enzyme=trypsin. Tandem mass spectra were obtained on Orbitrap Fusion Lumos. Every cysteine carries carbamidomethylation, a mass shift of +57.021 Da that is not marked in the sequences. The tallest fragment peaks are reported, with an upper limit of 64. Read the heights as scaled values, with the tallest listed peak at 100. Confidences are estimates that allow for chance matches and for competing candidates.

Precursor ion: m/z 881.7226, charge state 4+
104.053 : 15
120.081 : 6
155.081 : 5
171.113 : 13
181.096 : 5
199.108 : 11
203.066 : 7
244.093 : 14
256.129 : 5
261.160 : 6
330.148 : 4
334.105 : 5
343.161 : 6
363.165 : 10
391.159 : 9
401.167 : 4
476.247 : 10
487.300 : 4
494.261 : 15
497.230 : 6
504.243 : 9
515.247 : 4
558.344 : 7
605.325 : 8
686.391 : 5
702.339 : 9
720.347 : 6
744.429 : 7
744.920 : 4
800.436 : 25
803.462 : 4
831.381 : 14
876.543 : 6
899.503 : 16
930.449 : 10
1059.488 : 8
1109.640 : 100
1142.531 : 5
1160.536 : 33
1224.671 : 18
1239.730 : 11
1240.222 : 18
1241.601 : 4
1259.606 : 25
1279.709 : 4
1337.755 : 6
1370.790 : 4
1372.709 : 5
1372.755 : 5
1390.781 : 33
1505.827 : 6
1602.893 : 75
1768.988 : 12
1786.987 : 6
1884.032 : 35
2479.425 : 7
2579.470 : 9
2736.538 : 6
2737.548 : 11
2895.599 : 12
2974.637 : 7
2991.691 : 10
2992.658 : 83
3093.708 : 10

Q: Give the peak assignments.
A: 487.300 is y5, 686.391 is y7, 800.436 is y8, 899.503 is y9, 1109.640 is y11, 1224.671 is y12, 1337.755 is y13, 1505.827 is y15, 1602.893 is y16, 1239.730 is y25++, 2579.470 is y26, 2737.548 is y28, 2895.599 is y30, 2992.658 is y31, 3093.708 is y32, 203.066 is b2, 334.105 is b3, 1390.781 is y14-H2O, 744.429 is y15-H2O++, 744.920 is y15-NH3++, 2974.637 is y31-H2O, 155.081 is internal-PG, 171.113 is internal-GL, 181.096 is internal-PT-H2O, 199.108 is internal-PT, 256.129 is internal-TPG, 330.148 is internal-MPT, 343.161 is internal-PGTS, 494.261 is internal-PPAID, 515.247 is internal-PGTSAT, 104.053 is imm M, 1240.222 is y25++ 13C

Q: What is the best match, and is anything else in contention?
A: SDMPTPGTSATPGLRPGLGKPPAIDPLVNQAAAGLR
Confidence: 99%

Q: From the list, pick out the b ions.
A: b2 and b3.

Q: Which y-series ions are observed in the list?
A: y5, y7, y8, y9, y11, y12, y13, y15, y16, y25, y26, y28, y30, y31 and y32.